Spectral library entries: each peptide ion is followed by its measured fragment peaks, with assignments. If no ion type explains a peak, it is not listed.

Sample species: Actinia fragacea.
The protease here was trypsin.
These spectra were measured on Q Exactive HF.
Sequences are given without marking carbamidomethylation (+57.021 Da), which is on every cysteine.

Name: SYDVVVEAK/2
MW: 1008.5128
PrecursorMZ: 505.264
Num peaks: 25
102.055 7 imm(E)
129.102 39 y1-H2O
130.086 16 y1-NH3
136.075 56 imm(Y)
147.113 23 y1
187.107 6 internal DV-CO
199.143 5 internal VV
200.139 5 y2-H2O
215.102 7 internal DV
218.149 13 y2
223.107 100 a2
229.118 6 internal VE
251.102 16 b2
279.097 7 internal YD
310.175 4 internal VVE-H2O
314.170 13 internal DVV
328.185 4 internal VVE
329.182 7 y3-H2O
347.191 9 y3
366.129 18 b3
413.238 6 internal DVVV
446.260 14 y4
545.328 15 y5
644.396 9 y6
759.423 29 y7
Estimated confidence: high

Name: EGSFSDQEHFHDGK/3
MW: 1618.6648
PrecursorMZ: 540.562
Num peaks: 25
101.071 27 imm(Q)
102.055 22 a1
110.071 21 imm(H)
120.081 100 imm(F)
129.102 39 y1-H2O
130.086 11 y1-NH3
147.112 18 y1
169.060 15 b2-H2O
186.123 7 y2-H2O
204.134 32 y2
207.112 34 internal SF-CO
235.107 8 internal SF
244.092 8 internal DQ
256.092 7 b3-H2O
319.161 14 y3
456.218 12 y4
490.223 8 y8-H2O++
490.713 10 y8-NH3++
556.740 15 y9++
591.250 11 y10-H2O++
600.255 43 y10++
603.286 11 y5
673.788 7 y11++
740.346 9 y6
869.390 6 y7
Estimated confidence: high

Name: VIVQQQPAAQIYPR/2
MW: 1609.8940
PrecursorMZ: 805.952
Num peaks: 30
101.071 8 imm(Q)
136.075 10 imm(Y)
175.119 8 y1
185.164 21 a2
213.159 28 b2
228.134 18 internal VQ
242.149 24 internal QI
257.124 13 internal QQ
272.171 18 y2
312.228 6 b3
341.218 7 internal IVQ
354.176 5 internal QQP
356.193 7 internal VQQ
435.234 13 y3
440.284 5 b4
458.255 6 y8++
484.252 4 internal VQQQ
568.342 5 b5
577.803 4 y10-NH3++
676.378 7 y5
747.410 8 y6
818.448 5 y7
915.502 100 y8
1026.538 7 y9-NH3
1043.560 32 y9
1154.597 5 y10-NH3
1171.619 26 y10
1282.647 6 y11-NH3
1299.678 14 y11
1398.745 9 y12
Estimated confidence: high

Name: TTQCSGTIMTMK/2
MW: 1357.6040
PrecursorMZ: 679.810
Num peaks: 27
101.071 63 imm(Q)
104.053 8 imm(M)
129.102 36 y1-H2O
130.086 55 y1-NH3
133.043 8 imm(C(cam))
147.112 54 y1
175.107 47 a2
185.092 51 b2-H2O
202.118 7 internal TQ-CO
203.102 37 b2
230.113 16 internal TQ
278.153 29 y2
289.096 11 internal QC
313.150 24 b3-H2O
331.161 8 b3
379.200 53 y3
510.240 50 y4
569.754 60 y10-H2O++
623.324 22 y5
724.372 11 y6
781.392 44 y7
850.412 11 y8-H2O
868.424 92 y8
1028.455 100 y9
1138.508 7 y10-H2O
1139.487 37 y10-NH3
1156.514 26 y10
Estimated confidence: high